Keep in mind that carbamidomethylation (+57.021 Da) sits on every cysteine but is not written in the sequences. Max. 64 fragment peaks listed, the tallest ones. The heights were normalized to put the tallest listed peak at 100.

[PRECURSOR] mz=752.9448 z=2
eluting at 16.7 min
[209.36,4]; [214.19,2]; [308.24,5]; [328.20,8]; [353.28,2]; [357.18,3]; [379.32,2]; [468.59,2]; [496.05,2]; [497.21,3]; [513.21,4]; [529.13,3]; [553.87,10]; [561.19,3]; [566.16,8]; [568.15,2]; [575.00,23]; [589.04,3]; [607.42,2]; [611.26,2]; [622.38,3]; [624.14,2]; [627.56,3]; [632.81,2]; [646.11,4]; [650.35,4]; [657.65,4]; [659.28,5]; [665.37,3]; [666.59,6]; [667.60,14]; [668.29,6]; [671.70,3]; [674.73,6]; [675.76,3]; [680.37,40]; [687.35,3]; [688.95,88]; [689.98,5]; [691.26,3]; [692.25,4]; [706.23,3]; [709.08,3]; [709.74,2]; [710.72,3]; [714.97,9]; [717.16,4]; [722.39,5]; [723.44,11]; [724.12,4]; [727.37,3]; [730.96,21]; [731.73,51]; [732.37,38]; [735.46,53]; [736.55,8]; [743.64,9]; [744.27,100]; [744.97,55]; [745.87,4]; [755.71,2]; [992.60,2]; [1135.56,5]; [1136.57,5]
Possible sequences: {"RGRPVTGPGNRPLK": "99%"}
Formula: C64H113N25O17; Mass error: +0.3 ppm; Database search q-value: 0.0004; Species: Bacillus subtilis; Precursor neutral mass: 1503.875 Da; Order not fixed by the main ion series: R1-G2, P4-V5, G7-N10, P12-L13
Ion assignments:
m/z 214.19: b2
m/z 353.28: b3-NH3
m/z 357.18: y3
m/z 513.21: y4
m/z 566.16: b5
m/z 575.00: b11^2
m/z 650.35: b6-NH3
m/z 667.60: b6
m/z 680.37: b13^2
m/z 706.23: b7-H2O
m/z 744.27: precursor-H2O^2
m/z 992.60: b10
m/z 1135.56: y11

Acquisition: Sample origin: Bacillus subtilis subsp. subtilis NCIB 3610 = ATCC 6051 = DSM 10. Sample details: strain: NCIB 3610; material: pellicle biofilm cells; time: 32 h. The proteins had been digested by trypsin. Precursor fragmentation: HCD. MS2 resolution: low (0.5 m/z tolerance).